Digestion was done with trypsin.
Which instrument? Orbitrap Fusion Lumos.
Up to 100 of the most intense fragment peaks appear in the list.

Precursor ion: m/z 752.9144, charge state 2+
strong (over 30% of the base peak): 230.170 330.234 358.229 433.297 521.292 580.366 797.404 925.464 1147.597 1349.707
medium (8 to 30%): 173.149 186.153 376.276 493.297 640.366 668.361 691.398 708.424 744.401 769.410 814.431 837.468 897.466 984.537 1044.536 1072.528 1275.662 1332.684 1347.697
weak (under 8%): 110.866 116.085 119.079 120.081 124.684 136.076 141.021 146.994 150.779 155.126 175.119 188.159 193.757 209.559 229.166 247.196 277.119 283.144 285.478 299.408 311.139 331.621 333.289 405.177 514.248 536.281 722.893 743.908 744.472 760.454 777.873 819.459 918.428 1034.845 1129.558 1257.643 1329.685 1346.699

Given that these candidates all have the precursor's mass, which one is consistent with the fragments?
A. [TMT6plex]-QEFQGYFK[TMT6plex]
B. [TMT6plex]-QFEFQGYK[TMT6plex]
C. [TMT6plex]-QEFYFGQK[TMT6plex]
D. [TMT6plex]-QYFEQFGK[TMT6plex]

D

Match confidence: 0.99
Peak assignments:
m/z 120.081: immonium F
m/z 136.076: immonium Y
m/z 230.170: whole tag
m/z 277.119: internal FE
m/z 283.144: internal YF-CO
m/z 311.139: internal YF
m/z 330.234: a1
m/z 358.229: b1
m/z 376.276: y1
m/z 405.177: internal FEQ
m/z 433.297: y2
m/z 493.297: a2
m/z 521.292: b2
m/z 580.366: y3
m/z 640.366: a3
m/z 668.361: b3
m/z 691.398: y4-NH3
m/z 708.424: y4
m/z 743.908: parent-H2O²⁺
m/z 744.401: parent-NH3²⁺
m/z 769.410: a4
m/z 797.404: b4
m/z 819.459: y5-H2O
m/z 837.468: y5
m/z 897.466: a5
m/z 925.464: b5
m/z 984.537: y6
m/z 1044.536: a6
m/z 1072.528: b6
m/z 1129.558: b7
m/z 1147.597: y7